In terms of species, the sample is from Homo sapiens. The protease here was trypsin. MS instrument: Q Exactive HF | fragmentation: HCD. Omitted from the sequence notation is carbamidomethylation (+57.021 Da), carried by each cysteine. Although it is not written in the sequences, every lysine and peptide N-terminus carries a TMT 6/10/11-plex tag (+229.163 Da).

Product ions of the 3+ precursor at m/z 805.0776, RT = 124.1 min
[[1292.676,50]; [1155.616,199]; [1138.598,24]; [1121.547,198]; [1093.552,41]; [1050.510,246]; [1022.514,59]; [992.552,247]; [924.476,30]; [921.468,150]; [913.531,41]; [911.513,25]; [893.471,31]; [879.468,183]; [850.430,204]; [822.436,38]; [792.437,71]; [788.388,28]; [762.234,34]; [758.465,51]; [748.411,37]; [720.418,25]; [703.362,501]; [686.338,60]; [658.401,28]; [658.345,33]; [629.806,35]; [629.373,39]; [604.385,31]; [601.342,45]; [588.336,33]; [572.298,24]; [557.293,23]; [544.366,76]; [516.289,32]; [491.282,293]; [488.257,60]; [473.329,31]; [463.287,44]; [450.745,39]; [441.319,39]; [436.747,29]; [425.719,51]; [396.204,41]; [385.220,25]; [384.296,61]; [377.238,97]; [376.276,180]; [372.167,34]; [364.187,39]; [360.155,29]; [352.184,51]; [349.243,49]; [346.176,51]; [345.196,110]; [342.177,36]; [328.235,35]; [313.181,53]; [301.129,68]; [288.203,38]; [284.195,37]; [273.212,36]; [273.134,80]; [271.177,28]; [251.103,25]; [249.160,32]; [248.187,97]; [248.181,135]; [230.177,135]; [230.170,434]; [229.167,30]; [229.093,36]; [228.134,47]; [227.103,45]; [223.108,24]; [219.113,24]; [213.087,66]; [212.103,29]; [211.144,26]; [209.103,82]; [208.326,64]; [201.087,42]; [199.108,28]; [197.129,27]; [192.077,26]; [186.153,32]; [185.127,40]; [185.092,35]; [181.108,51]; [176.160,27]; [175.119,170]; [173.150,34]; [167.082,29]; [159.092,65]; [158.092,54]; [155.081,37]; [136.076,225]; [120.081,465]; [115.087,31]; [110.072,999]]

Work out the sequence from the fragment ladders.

The precursor m/z of 805.0776 at charge 3+ translates to a neutral mass of 2412.211 Da.

With water plus a proton (19.018) as the starting point, the y ladder from the C-terminus reads:
y1 175.119: +156.101 = R
y2 288.203: +113.084 = L/I
y4 516.289: +228.086 = a gap, perhaps M + P, or N + N
y5 629.373: +113.084 = L/I
y6 792.437: +163.064 = Y
y7 879.468: +87.031 = S
y8 992.552: +113.084 = L/I
y9 1155.616: +163.064 = Y
y10 1292.676: +137.060 = H
From the last y ion to the whole peptide (MH+): 1120.54 = an unassigned stretch

b series | from N-terminus | start H+ (1.007):
b1 377.238: +376.231 = F with the terminal +229.16
b2 491.282: +114.044 = N
b3 588.336: +97.054 = P
b4 703.362: +115.026 = D
b5 850.430: +147.068 = F
b6 921.468: +71.038 = A
b7 1050.510: +129.042 = E
b8 1121.547: +71.037 = A

These steps get as far as FNPDFAEAHYLSYL[228.086]LR, leaving the gaps open. Any L could be I.

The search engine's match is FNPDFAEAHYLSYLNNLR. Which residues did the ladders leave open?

- NN: calculated 228.086, observed 228.086
The peptide's calculated mass is 2412.207 Da.

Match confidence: firm, 99%
Peak assignments: 110.072 = H immonium, 120.081 = F immonium, 136.076 = Y immonium, 158.092 = y1-NH3, 175.119 = y1, 181.108 = int. AH-CO, 185.092 = int. PD-CO, 201.087 = int. AE, 209.103 = int. AH, 212.103 = int. NP, 213.087 = int. PD, 219.113 = int. FA, 223.108 = int. SY-CO, 228.134 = int. LN, 229.093 = int. NN, 230.170 = whole tag, 251.103 = int. SY, 271.177 = y2-NH3, 273.134 = int. HY-CO, 288.203 = y2, 301.129 = int. HY, 342.177 = int. LNN, 346.176 = int. YLS-H2O, 349.243 = a1, 360.155 = int. PDF, 364.187 = int. YLS, 372.167 = int. AHY, 377.238 = b1, 385.220 = y3-NH3, 463.287 = a2, 491.282 = b2, 516.289 = y4, 588.336 = b3, 629.373 = y5, 629.806 = b9²⁺, 686.338 = b4-NH3, 703.362 = b4, 792.437 = y6, 822.436 = a5, 850.430 = b5, 879.468 = y7, 893.471 = a6, 921.468 = b6, 992.552 = y8, 1022.514 = a7, 1050.510 = b7, 1093.552 = a8, 1121.547 = b8, 1138.598 = y9-NH3, 1155.616 = y9, 1292.676 = y10